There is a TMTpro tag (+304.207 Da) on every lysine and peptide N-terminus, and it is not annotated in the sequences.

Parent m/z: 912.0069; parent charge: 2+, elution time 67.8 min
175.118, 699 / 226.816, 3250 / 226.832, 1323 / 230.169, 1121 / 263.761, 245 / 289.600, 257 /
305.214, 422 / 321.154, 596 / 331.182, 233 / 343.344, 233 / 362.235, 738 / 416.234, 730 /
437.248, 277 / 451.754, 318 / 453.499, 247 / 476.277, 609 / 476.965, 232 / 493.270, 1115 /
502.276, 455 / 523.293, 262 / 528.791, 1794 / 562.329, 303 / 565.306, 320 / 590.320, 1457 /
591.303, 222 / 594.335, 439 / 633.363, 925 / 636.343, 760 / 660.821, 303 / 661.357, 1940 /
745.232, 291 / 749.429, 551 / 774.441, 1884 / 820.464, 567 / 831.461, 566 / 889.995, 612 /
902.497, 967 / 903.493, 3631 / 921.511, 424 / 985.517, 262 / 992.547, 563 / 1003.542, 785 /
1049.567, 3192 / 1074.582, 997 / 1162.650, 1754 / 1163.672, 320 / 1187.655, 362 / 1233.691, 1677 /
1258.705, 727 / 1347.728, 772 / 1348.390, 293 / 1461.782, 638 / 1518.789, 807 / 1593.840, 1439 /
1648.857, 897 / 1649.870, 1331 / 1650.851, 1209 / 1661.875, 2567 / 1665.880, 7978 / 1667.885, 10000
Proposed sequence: GNNALGATALAQVYR
Estimated probability: 0.99
Competing matches: none in contention
Modifications: only the fixed ones; Bond coverage: 13 of 14; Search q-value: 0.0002; Observed mass: 1821.999 Da
Ion assignments: 175.118 y1 | 437.248 y3 | 565.306 y4 | 636.343 y5 | 749.429 y6 | 820.464 y7 | 921.511 y8 | 992.547 y9 | 1049.567 y10 | 1162.650 y11 | 1233.691 y12 | 1347.728 y13 | 1461.782 y14 | 362.235 b1 | 476.277 b2 | 590.320 b3 | 661.357 b4 | 774.441 b5 | 831.461 b6 | 902.497 b7 | 1003.542 b8 | 1074.582 b9 | 1187.655 b10 | 1258.705 b11 | 321.154 y2-NH3 | 562.329 a3 | 633.363 a4 | 903.493 p-NH3^2+ | 305.214 cleaved tag

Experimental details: Peptides were produced with trypsin as the protease. Recorded on Orbitrap Fusion Lumos.